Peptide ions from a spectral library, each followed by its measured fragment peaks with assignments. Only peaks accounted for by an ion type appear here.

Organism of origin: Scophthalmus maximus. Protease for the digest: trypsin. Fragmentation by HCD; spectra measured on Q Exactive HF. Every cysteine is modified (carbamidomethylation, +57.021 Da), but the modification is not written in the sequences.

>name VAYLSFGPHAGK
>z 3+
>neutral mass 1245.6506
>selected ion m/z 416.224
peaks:
120.081 = 209 = immonium F | 129.102 = 54 = y(1)-H2O | 130.087 = 32 = y(1)-NH3 | 136.076 = 999 = immonium Y |
143.118 = 557 = a(2) | 147.113 = 40 = y(1) | 171.113 = 296 = b(2) | 173.128 = 118 = internal-LS-CO |
201.123 = 253 = internal-LS | 204.134 = 83 = y(2) | 207.113 = 407 = internal-AY-CO | 235.108 = 230 = internal-AY |
249.160 = 464 = internal-YL-CO | 275.171 = 73 = y(3) | 277.154 = 108 = internal-YL | 283.656 = 46 = y(6)^2 |
334.176 = 33 = b(3) | 348.193 = 37 = internal-AYL | 357.188 = 115 = y(7)^2 | 363.178 = 33 = internal-GPHA |
364.189 = 45 = internal-YLS | 400.704 = 124 = y(8)^2 | 412.231 = 45 = y(4) | 457.247 = 75 = y(9)^2 |
509.283 = 122 = y(5) | 538.783 = 36 = y(10)^2 | 566.305 = 390 = y(6) | 713.374 = 278 = y(7) |
782.400 = 55 = y(8)-H2O | 800.404 = 877 = y(8) | 913.490 = 208 = y(9)
Certainty: near certain

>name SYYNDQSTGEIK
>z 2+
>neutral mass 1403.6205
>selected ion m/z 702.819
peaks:
129.102 = 127 = y(1)-H2O | 136.076 = 812 = immonium Y | 147.113 = 145 = y(1) | 223.108 = 999 = a(2) |
251.103 = 340 = b(2) | 260.195 = 61 = y(2) | 446.259 = 76 = y(4) | 547.302 = 93 = y(5) |
577.768 = 64 = y(10)^2 | 634.342 = 259 = y(6) | 694.303 = 400 = prec-NH3^2 | 745.366 = 66 = y(7)-NH3 |
762.401 = 114 = y(7) | 877.429 = 286 = y(8) | 991.468 = 479 = y(9) | 1137.499 = 77 = y(10)-NH3 |
1138.498 = 79 = y(10)-NH3 iso1 | 1154.533 = 419 = y(10)
Certainty: near certain

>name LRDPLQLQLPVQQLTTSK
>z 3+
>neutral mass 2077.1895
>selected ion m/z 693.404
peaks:
169.134 = 175 = internal-PV-CO | 197.128 = 91 = internal-PV | 242.150 = 171 = internal-LQ | 325.186 = 47 = internal-PVQ |
362.211 = 156 = b(6)^2 | 410.241 = 52 = b(7)-NH3^2 | 418.754 = 164 = b(7)^2 | 436.235 = 57 = y(4) |
453.243 = 44 = internal-PVQQ | 474.272 = 37 = b(8)-NH3^2 | 482.783 = 109 = b(8)^2 | 501.284 = 322 = y(9)^2 |
539.325 = 113 = b(9)^2 | 549.321 = 46 = y(5) | 557.824 = 68 = y(10)^2 | 595.358 = 150 = b(5) |
677.384 = 65 = y(6) | 723.414 = 405 = b(6) | 788.421 = 55 = y(7)-NH3 | 805.440 = 184 = y(7) |
836.498 = 167 = b(7) | 904.504 = 61 = y(8) | 964.557 = 397 = b(8) | 983.550 = 37 = y(9)-H2O |
1001.562 = 999 = y(9) | 1049.652 = 114 = a(9) | 1077.643 = 205 = b(9) | 1114.649 = 148 = y(10)
Certainty: near certain

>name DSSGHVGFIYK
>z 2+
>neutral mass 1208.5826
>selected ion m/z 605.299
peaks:
110.071 = 430 = immonium H | 120.080 = 275 = immonium F | 129.102 = 999 = y(1)-H2O | 130.086 = 451 = y(1)-NH3 |
136.076 = 939 = immonium Y | 147.113 = 903 = y(1) | 175.071 = 218 = a(2) | 203.066 = 167 = b(2) |
272.087 = 159 = b(3)-H2O | 310.176 = 820 = y(2) | 423.265 = 147 = y(3) | 432.237 = 201 = y(7)^2 |
456.181 = 241 = a(5) | 460.753 = 165 = y(8)^2 | 484.174 = 378 = b(5) | 504.267 = 333 = y(9)^2 |
547.783 = 474 = y(10)^2 | 555.246 = 158 = a(6) | 583.243 = 306 = b(6) | 596.297 = 307 = prec-H2O^2 |
596.791 = 312 = prec-NH3^2 | 627.353 = 481 = y(5) | 726.421 = 416 = y(6) | 787.329 = 639 = b(8) |
863.465 = 186 = y(7) | 872.428 = 160 = a(9) | 900.423 = 725 = b(9) | 920.495 = 220 = y(8) |
1063.472 = 285 = b(10)
Certainty: near certain